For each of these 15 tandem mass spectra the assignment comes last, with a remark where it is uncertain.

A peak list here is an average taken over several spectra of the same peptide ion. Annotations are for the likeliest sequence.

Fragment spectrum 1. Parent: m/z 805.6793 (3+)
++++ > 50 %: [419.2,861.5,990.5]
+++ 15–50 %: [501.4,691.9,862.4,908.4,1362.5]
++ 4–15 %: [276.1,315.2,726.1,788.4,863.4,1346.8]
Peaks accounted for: y4+ = 419.2; b4+ = 501.4; y9+ = 861.5; y9+ M+1 = 862.4; b7-NH3+ = 908.4; y10+ = 990.5; y14+ = 1362.5
Sequences that fit:
1) GQWEYNFQGNNSEGADAQTGNK (confidence 0.60)

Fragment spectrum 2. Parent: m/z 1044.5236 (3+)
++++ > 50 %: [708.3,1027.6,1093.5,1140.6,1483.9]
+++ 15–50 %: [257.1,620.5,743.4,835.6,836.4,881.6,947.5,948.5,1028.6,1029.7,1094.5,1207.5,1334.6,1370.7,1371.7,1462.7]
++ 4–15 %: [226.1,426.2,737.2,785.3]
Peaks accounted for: y6+ = 708.3; b15++ = 835.6; y7+ = 836.4; y10+ = 1093.5; y10+ M+1 = 1094.5; y12+ = 1334.6; y13+ = 1462.7; b14+ = 1483.9
Sequences that fit:
1) IVMPPKPDENTAAL(+6.02)WQQLADAQSSFDPR (confidence 0.60)

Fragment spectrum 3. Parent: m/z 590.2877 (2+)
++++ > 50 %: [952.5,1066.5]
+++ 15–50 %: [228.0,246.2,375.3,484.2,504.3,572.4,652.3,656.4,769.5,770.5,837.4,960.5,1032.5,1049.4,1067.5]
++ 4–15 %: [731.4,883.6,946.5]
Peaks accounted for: b2+ = 228.0; y2+ = 246.2; y3+ = 375.3; y4+ = 504.3; y6+ = 837.4; y7+ = 952.5; y8-NH3+ = 1049.4; y8+ = 1066.5; y8+ M+1 = 1067.5
Sequences that fit:
1) INDWFEEVK (confidence 0.99)
Elemental formula: C55H78N12O17

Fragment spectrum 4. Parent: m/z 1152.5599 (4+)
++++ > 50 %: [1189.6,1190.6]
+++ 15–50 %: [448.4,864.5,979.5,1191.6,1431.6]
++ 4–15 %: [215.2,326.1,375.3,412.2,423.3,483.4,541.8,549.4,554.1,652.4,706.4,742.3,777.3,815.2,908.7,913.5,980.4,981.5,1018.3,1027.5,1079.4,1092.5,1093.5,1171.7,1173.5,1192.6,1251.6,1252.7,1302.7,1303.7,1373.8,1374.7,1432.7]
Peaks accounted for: y3+ = 375.3; b6+ = 652.4; y6+ = 706.4; y7+ = 777.3; y8+ = 864.5; y9+ = 979.5; y9+ M+1 = 980.4; y10+ = 1092.5; y10+ M+1 = 1093.5; y11+ = 1189.6; y11+ M+1 = 1190.6; b23++ = 1252.7; y12+ = 1302.7; y12+ M+1 = 1303.7; b25++ = 1373.8; y25-H2O++ = 1374.7; y13+ or b26++ = 1431.6
Sequences that fit:
1) IAKEPISMETPIGDDEDSHL(+6.02)GDFIEDTTLELPLDSATTESLR (confidence 0.90)
Elemental formula: C191[13C]6H314N48O76S

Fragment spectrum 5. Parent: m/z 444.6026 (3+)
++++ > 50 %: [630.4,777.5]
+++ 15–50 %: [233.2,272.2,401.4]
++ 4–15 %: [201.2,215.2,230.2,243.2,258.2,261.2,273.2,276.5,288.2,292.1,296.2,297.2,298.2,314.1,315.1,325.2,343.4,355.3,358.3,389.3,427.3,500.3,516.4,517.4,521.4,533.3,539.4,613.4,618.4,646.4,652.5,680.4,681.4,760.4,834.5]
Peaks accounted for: y2-H2O+ = 258.2; b5-H2O++ = 261.2; b3+ = 355.3; y3+ = 389.3; y4-NH3+ = 500.3; y4+ = 517.4; b5-H2O+ = 521.4; b5+ = 539.4; b6+ = 652.5; y5+ = 680.4; y5+ M+1 = 681.4
Sequences that fit:
1) KLLPSLYQLEK (confidence 0.90)
Elemental formula: C63H106N14O17

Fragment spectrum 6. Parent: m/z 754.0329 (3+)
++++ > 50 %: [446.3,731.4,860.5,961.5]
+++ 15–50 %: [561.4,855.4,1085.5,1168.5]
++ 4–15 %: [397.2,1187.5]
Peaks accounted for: y4+ = 446.3; y5+ = 561.4; y7+ = 731.4; y8+ = 860.5; y9+ = 961.5; b10+ = 1085.5; b11-H2O+ = 1168.5
Sequences that fit:
1) FAHSN(+0.98)GQLNDTLTEVADGTLR (confidence 0.65)
2) FAHSNGQLN(+0.98)DTLTEVADGTLR (confidence 0.25)
Positional isomers that this scan does not fully resolve.

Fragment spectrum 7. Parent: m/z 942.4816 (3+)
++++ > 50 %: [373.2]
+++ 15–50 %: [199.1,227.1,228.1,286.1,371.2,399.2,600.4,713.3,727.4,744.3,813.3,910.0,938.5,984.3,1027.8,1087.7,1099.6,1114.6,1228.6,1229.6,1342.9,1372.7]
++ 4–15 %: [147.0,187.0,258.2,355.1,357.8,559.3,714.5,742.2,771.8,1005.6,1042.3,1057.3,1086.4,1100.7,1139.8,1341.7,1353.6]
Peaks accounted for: y1+ = 147.0; b2+ = 187.0; a3+ or y2-H2O+ = 258.2; b3+ = 286.1; y3+ = 373.2; b4+ = 399.2; y5+ = 600.4; y6+ = 713.3; a7+ = 727.4; b20++ = 1057.3; y10+ = 1099.6; y11+ = 1228.6; y11+ M+1 = 1229.6; y12+ = 1341.7
Sequences that fit:
1) GEVILNESN(+0.98)IDSVLLEDGDVINIPEK (confidence 0.60)
2) GEVILN(+0.98)ESNIDSVLLEDGDVINIPEK (confidence 0.40)
Positional isomers that this scan does not fully resolve.

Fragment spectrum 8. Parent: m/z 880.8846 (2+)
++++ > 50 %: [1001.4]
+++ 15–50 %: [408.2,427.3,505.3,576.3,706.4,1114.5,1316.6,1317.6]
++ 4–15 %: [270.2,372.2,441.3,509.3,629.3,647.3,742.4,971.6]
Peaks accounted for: a3+ = 270.2; y4-H2O+ = 372.2; b4-H2O+ = 427.3; y5+ = 505.3; y6+ = 576.3; b6-H2O+ = 629.3; b6+ = 647.3; b7-H2O+ = 742.4; y9+ = 1001.4; y10+ = 1114.5; y12+ = 1316.6; y12+ M+1 = 1317.6
Sequences that fit:
1) Q(-17.03)VSFN(+0.98)SIYMMADSGAR (confidence 0.90)
Elemental formula: C75H113N19O26S2

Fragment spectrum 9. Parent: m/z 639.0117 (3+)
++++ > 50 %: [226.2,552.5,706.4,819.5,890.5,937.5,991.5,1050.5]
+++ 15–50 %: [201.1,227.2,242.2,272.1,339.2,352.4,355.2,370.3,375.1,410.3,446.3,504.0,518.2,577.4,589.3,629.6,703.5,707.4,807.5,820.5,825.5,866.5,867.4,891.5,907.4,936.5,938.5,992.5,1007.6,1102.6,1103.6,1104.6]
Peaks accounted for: b2+ = 242.2; b3-H2O+ = 352.4; b3+ = 370.3; y3+ = 375.1; y7++ = 410.3; y4+ = 446.3; y5+ = 577.4; y6+ = 706.4; y6+ M+1 = 707.4; b8-H2O+ = 807.5; y7+ = 819.5; b8+ = 825.5; y8+ = 890.5; y8+ M+1 = 891.5; y9+ = 991.5; y9+ M+1 = 992.5; b10-H2O+ = 1007.6
Sequences that fit:
1) LKQPAN(+0.98)ATVTAIEMAVEK (confidence 0.99)
Elemental formula: C83H143N21O28S

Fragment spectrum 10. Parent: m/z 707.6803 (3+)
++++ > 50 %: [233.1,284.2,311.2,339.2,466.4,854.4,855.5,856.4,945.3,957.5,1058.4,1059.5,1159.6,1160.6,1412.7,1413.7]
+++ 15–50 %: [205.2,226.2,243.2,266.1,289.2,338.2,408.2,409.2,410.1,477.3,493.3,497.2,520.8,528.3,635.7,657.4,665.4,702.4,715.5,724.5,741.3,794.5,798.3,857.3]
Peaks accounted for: a2+ = 205.2; b2+ = 233.1; y4+ = 466.4; y6+ = 665.4; y7+ = 794.5; y16++ = 945.3; y8+ = 957.5; y12+ = 1412.7; y12+ M+1 = 1413.7
Sequences that fit:
1) MTPEHLPTEQYEAQL(+6.02)AEK (confidence 0.90)
Elemental formula: C86[13C]6H143N23O32S

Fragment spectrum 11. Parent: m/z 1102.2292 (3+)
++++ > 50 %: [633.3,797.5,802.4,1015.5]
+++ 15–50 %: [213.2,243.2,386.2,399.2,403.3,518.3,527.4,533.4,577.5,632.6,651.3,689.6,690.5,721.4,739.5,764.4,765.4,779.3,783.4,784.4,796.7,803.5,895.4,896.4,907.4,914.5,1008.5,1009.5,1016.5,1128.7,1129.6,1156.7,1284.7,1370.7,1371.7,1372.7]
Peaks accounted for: y3-NH3+ = 386.2; y3+ = 403.3; y4+ = 518.3; y5+ = 633.3; y7-H2O+ = 783.4; y7-NH3+ = 784.4; b9+ = 907.4; y8+ = 914.5; y18++ = 1008.5; y9+ = 1015.5; y9+ M+1 = 1016.5; y10+ = 1128.7; y10+ M+1 = 1129.6
Sequences that fit:
1) GQTAYSSVILGNVGN(+0.98)QLLTMQITLPADDQQK (confidence 0.60)
2) GQTAYSSVILGN(+0.98)VGNQLLTMQITLPADDQQK (confidence 0.30)
Positional isomers that this scan does not fully resolve.

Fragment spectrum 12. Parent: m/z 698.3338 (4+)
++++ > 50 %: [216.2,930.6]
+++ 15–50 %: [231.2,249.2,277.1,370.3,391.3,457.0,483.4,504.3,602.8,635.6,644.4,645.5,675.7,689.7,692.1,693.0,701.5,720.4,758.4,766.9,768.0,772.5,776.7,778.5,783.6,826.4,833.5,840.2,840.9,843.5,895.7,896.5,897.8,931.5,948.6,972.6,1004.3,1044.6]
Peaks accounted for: a2+ = 249.2; b2+ = 277.1; y12++ = 701.5; y13++ = 766.9; y7+ = 833.5; y14++ = 840.2; y8+ = 930.6; y8+ M+1 = 931.5; y9+ = 1044.6
Sequences that fit:
1) EFFGSSQLSQFMDQNNPL(+6.02)SEITHK (confidence 0.90)
Elemental formula: C116[13C]6H182N32O41S

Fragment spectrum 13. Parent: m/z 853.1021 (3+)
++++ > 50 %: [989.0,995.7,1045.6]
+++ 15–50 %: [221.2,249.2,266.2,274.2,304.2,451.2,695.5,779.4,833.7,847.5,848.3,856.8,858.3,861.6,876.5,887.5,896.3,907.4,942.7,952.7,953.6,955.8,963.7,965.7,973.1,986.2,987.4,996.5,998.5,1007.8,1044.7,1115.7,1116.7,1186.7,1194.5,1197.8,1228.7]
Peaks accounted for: b2+ = 221.2; y2-NH3+ = 249.2; y2+ = 266.2; b4-H2O+ = 451.2; y5+ = 695.5; y13++ = 779.4; parent-H2O+++ = 847.5; y15++ = 887.5; y7+ = 907.4; b18++ = 989.0; y17++ = 995.7; y8+ = 1044.7; y9+ = 1115.7; y9+ M+1 = 1116.7; y10+ = 1228.7
Sequences that fit:
1) GYTFVSETDTEVIAHLVNWEL(+6.02)K (confidence 0.99)
Elemental formula: C111[13C]6H175N27O37

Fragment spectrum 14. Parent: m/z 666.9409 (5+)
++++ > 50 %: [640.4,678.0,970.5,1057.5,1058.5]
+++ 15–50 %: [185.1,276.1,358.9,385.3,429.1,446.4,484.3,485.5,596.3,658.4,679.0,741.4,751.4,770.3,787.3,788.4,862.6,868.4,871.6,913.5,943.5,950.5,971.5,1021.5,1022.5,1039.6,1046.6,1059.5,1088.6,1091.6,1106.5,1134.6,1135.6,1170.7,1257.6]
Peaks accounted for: y4+ = 484.3; y6+ = 640.4; y14++ = 678.0; y7+ = 741.4; b8-NH3+ = 770.3; b8+ = 787.3; b8+ M+1 = 788.4; b9-H2O+ = 868.4; y9+ = 913.5; b10+ = 943.5; y10+ = 970.5; y10+ M+1 = 971.5; y21++ = 1039.6; y11+ = 1057.5; y11+ M+1 = 1058.5; b11+ = 1106.5; y12+ = 1170.7; y13+ = 1257.6
Sequences that fit:
1) EGGHGTFTVGYFQVKPGTLPSLSGGDTGVSHLK (confidence 0.90)
Elemental formula: C149H228N40O47

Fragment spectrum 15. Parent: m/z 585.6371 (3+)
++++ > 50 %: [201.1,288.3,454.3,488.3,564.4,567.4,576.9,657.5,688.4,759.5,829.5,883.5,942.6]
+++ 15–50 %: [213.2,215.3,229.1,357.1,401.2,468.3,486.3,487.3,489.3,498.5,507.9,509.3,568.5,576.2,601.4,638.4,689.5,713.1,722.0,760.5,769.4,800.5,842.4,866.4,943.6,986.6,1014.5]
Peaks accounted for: b6+ = 468.3; y5+ = 488.3; y5+ M+1 = 489.3; b7+ = 567.4; y6+ = 601.4; b8+ = 638.4; y7+ = 688.4; y7+ M+1 = 689.5; y8+ = 759.5; y8+ M+1 = 760.5; b9+ = 769.4; y18++ = 829.5; b10-NH3+ = 866.4; b10+ = 883.5; y10+ = 986.6
Sequences that fit:
1) PGGAANVAMNIASLGANAR (confidence 0.99)
Elemental formula: C72H123N25O24S

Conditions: Sample source (organism): Escherichia coli. Peptides were fragmented with HCD. MS2 resolution: low (0.5 m/z tolerance).